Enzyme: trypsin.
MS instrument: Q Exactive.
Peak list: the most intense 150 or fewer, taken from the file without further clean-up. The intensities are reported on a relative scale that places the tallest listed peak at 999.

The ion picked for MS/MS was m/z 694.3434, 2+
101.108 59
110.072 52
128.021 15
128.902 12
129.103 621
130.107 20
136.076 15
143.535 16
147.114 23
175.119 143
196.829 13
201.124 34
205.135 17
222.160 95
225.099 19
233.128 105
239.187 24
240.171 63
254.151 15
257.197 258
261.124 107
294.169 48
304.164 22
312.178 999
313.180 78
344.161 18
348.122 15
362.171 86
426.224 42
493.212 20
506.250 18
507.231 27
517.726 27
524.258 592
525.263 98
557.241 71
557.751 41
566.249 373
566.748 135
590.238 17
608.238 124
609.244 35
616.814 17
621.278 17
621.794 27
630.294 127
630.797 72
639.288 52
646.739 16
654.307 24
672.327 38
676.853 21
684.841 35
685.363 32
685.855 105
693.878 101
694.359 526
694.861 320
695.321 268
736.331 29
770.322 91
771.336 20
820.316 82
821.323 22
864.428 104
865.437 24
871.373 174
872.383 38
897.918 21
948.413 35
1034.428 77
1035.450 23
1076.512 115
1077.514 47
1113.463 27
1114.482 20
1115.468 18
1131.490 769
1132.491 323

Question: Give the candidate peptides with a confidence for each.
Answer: KKPYTMDPDHR
Estimated confidence: almost certain
Competing matches: -

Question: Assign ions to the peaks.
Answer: y1 = 175.119 | y2 = 312.178 | y4 = 524.258 | y5 = 639.288 | y6 = 770.322 | y7 = 871.373 | y8 = 1034.428 | y8++ = 517.726 | y9 = 1131.490 | y9++ = 566.249 | y10++ = 630.294 | b2 = 257.197 | b7 = 864.428 | b9 = 1076.512 | y2-H2O = 294.169 | y4-H2O = 506.250 | y4-NH3 = 507.231 | y5-H2O = 621.278 | y9-H2O++ = 557.241 | b2-H2O = 239.187 | b2-NH3 = 240.171 | a1 = 101.108 | internal PY-CO = 233.128 | internal PY = 261.124 | internal PYT-H2O = 344.161 | internal TMD = 348.122 | internal PYT = 362.171 | internal PYTM = 493.212 | internal PYTMD = 608.238 | H immonium = 110.072 | Y immonium = 136.076 | y2 isotope = 313.180 | y4 isotope = 525.263 | y9++ isotope = 566.748 | internal PYTMD isotope = 609.244 | y10++ isotope = 630.797 | b7 isotope = 865.437 | y7 isotope = 872.383 | b9 isotope = 1077.514 | y9 isotope = 1132.491

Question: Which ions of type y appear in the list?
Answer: y1, y2, y4, y5, y6, y7, y8, y9 and y10.

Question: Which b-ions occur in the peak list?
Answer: b2, b7 and b9.